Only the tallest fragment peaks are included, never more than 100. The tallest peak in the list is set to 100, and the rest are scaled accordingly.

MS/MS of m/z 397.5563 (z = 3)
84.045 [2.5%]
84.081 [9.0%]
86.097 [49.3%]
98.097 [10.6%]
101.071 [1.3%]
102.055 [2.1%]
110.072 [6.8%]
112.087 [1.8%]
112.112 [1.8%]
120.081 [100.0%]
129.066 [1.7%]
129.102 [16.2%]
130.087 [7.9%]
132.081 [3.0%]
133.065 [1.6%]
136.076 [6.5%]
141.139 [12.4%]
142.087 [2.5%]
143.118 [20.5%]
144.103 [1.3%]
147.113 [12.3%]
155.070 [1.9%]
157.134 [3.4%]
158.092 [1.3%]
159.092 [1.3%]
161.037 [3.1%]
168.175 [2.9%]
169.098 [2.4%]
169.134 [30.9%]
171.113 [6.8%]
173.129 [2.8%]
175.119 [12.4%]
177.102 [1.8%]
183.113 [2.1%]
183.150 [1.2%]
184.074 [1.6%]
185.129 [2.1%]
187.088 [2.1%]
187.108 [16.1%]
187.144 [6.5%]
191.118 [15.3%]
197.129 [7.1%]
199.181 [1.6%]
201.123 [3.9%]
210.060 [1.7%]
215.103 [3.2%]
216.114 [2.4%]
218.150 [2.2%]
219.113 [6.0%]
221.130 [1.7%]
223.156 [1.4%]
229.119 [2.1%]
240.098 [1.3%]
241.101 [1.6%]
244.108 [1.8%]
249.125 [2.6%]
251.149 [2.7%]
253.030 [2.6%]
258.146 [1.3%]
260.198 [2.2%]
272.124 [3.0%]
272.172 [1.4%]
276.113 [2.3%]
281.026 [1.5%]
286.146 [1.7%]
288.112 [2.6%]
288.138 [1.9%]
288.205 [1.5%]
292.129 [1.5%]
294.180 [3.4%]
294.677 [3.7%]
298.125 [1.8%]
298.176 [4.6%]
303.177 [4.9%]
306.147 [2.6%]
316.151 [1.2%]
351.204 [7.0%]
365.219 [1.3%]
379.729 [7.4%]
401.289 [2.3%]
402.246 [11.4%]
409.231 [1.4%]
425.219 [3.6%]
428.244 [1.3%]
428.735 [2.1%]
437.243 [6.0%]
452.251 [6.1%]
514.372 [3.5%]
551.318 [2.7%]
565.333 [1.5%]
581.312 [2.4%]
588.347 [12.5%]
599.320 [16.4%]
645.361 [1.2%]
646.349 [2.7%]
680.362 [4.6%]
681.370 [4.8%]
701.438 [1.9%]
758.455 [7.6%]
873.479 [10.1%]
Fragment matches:
y1	175.119
y2	303.177
y3	402.246
y4	588.347
y4++	294.677
y6	758.455
y6++	379.729
y7	873.479
y7++	437.243
b2	219.113
y1-NH3	158.092
a2	191.118
AV-CO internal	143.118
AV internal	171.113
VD-CO internal	187.108
VD internal	215.103
VDG internal	272.124
imm Q-NH3	84.045
imm L/I	86.097
imm Q	101.071
imm R-NH3	112.087
imm F	120.081
Top candidate: FAVDGLK[Carboxymethyl]VQR
Probability correct: 0.75
Observed mass: 1189.647 Da

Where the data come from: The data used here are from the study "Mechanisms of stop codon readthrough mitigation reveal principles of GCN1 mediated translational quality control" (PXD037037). Species listed for the study: Caenorhabditis elegans and Homo sapiens. Cleaved with trypsin. Spectra from Q Exactive HF, fragmentation method HCD.